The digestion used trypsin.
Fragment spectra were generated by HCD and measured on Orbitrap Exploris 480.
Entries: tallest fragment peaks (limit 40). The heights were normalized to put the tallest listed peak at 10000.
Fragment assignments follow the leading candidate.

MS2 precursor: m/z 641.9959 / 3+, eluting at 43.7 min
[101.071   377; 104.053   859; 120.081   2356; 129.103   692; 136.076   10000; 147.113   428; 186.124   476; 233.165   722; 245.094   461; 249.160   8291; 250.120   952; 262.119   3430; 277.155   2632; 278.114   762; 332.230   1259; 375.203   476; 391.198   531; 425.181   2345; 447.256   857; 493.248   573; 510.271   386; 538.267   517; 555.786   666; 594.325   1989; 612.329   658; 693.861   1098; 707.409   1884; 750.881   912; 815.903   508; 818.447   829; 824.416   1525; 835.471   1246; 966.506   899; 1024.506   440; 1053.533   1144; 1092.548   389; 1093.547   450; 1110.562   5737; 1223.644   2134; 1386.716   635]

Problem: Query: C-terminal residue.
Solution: K (lysine).

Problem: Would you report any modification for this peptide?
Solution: Modifications to report: none.

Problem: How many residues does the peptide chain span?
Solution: A total of 16 residues.

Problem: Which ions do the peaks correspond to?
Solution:
101.071: imm Q
104.053: imm M
120.081: imm F
129.103: y1-H2O
136.076: imm Y
147.113: y1
186.124: internal GK
249.160: a2
250.120: internal NY-CO
262.119: internal FN
277.155: b2
278.114: internal NY
332.230: y3
375.203: internal LFN
391.198: internal NYL
425.181: internal FNY
447.256: y4
510.271: a4
538.267: b4
555.786: y10^2
594.325: y5
612.329: y11^2
693.861: y12^2
707.409: y6
750.881: y13^2
815.903: y14-NH3^2
818.447: y7-NH3
824.416: y14^2
835.471: y7
966.506: y8
1053.533: y9
1092.548: y10-H2O
1093.547: y10-NH3
1110.562: y10
1223.644: y11
1386.716: y12

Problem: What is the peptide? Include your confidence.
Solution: {"YLFNYLGSMQLFDGKK": "secure"}

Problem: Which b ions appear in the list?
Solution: b2 and b4.

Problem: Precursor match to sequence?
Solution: Compared with the calculated m/z (641.9940), the error amounts to +3.0 ppm.

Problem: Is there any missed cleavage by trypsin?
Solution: 1, after K15.